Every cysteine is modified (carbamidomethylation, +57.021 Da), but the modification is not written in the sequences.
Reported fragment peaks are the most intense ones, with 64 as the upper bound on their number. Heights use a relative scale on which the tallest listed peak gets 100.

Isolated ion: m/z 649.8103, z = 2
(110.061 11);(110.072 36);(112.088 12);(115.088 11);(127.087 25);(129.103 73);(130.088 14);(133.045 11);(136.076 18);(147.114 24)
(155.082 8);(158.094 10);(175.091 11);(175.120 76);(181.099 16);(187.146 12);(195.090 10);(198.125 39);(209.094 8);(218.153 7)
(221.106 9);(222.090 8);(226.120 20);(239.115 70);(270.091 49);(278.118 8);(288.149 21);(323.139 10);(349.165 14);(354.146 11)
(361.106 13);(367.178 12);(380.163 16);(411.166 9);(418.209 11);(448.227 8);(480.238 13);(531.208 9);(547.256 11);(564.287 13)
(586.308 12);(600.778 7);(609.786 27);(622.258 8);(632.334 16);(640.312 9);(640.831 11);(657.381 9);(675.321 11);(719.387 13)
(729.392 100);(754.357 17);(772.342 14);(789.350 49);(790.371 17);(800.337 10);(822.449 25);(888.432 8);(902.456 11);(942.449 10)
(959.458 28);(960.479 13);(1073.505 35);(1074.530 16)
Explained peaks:
| m/z | ion |
|---|---|
| 112.088 | imm(R-NH3) |
| 127.087 | a1 |
| 155.082 | b1 |
| 158.094 | y1-NH3 |
| 175.120 | y1 |
| 198.125 | a2 |
| 209.094 | b2-NH3 |
| 226.120 | b2 |
| 323.139 | b3-NH3 |
| 380.163 | b4-NH3 |
| 418.209 | y3 |
| 480.238 | y8²⁺ |
| 547.256 | y4 |
| 789.350 | y6 |
| 959.458 | y8 |
| 1073.505 | y9 |
Best match: (+26)-QANGLNQENER
Posterior probability: 80%
Observed mass: 1297.606 Da

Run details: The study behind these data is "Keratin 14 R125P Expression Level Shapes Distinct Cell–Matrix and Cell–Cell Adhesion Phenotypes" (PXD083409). This one is from Homo sapiens. Experimental condition: material: integrin adhesion complexes from keratinocytes; time: 72 h culture; extract: DTBP-crosslinked integrin adhesion complex isolation, in-gel trypsin digestion. Enzymatic digestion was performed using trypsin. Instrument: Q Exactive HF.